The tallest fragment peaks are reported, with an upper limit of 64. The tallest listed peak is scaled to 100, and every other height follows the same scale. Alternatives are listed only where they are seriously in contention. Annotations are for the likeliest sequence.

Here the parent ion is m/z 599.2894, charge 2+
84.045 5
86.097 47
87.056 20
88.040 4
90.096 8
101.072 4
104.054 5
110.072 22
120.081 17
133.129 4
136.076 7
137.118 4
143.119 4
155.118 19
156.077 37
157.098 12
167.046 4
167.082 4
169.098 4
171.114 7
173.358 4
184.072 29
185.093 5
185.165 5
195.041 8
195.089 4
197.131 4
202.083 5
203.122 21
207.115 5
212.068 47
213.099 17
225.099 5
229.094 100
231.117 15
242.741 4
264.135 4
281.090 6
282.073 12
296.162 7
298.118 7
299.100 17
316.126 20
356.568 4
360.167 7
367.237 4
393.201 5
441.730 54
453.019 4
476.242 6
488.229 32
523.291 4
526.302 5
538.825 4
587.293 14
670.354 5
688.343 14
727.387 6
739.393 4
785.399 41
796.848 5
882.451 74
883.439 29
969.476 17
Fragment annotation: 156.077 y1; 213.099 y2; 360.167 y3; 488.229 y5; 587.293 y6; 688.343 y7; 785.399 y8; 393.201 y8^2+; 882.451 y9; 441.730 y9^2+; 969.476 y10; 229.094 b2; 316.126 b3; 195.089 y2-H2O; 476.242 y10-H2O^2+; 212.068 b2-NH3; 298.118 b3-H2O; 299.100 b3-NH3; 87.056 a1; 157.098 internal VG; 167.082 internal SP-H2O; 184.072 internal NS-H2O; 185.093 internal SP; 202.083 internal NS; 296.162 internal PPT; 523.291 internal PPTVGA; 110.072 immonium H; 120.081 immonium F
Ranked matches:
  NNSPPTVGAFGH, almost certain
Modifications: none
Molecular formula: C52H76N16O17
Error: +5.7 ppm
Backbone bonds with an ion: 9 of 11
Protein match: Ankyrin repeat and LEM domain-containing protein 2 (ANKLE2, Q86XL3)
Protein positions: 660-671
Protein's organism: Homo sapiens

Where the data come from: The sample analysed here came from Homo sapiens. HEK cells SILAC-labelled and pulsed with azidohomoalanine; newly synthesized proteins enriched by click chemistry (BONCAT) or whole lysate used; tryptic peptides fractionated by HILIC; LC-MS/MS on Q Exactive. Conditions of this sample: material: cultured cells; fraction: HILIC fraction 11. Fragmented by HCD.